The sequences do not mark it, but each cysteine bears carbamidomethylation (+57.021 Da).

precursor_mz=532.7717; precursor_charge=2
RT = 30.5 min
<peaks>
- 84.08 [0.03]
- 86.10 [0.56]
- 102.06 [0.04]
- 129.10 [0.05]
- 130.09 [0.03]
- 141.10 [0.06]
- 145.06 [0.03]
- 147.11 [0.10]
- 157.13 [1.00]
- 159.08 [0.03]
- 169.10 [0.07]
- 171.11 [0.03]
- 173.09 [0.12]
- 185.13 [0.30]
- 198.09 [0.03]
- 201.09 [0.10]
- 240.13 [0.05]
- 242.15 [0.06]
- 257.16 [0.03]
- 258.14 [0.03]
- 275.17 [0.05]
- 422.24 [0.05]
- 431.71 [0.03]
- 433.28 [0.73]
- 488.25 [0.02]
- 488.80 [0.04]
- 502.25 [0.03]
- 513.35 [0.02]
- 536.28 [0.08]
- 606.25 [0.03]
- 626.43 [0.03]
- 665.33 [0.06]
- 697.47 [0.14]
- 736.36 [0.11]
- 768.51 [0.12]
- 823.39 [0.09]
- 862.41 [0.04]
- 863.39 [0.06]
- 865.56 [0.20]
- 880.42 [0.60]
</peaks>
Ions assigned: 84.08 imm K-NH3 | 86.10 imm L/I | 102.06 imm E | 129.10 y1-H2O | 130.09 y1-NH3 | 145.06 int. GS | 147.11 y1 | 157.13 a2 | 159.08 int. SA | 171.11 int. LG | 185.13 b2 | 242.15 b3 | 257.16 y2-H2O | 258.14 y2-NH3 | 275.17 y2 | 422.24 y3 | 431.71 y8-H2O++ | 488.25 y9-H2O++ | 536.28 y4 | 665.33 y5 | 736.36 y6 | 823.39 y7 | 862.41 y8-H2O | 863.39 y8-NH3 | 880.42 y8
Peptide matches:
  ALGSAENFQK (confidence 99%)
Theoretical neutral mass: 1063.5298 Da | Precursor mass error: -0.9 ppm | Intensity explained: 67% | Cleavages seen: 8 of 9 | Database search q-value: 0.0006 | Observed mass: 1063.529 Da | Order not shown by the fragments: A1-L2
Probably co-isolated: AEPAAIRPIK [z=2] - 201.09 b2 | 513.35 y4 | 626.43 y5 | 697.47 y6 | 768.51 y7 | 865.56 y8

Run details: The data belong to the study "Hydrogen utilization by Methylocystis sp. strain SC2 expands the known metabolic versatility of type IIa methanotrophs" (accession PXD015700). The biological source of the sample is Methylocystis hydrogenophila. Sample conditions: strain: SC2; material: cells. Proteolytic enzyme: trypsin. The instrument in this experiment was Q Exactive.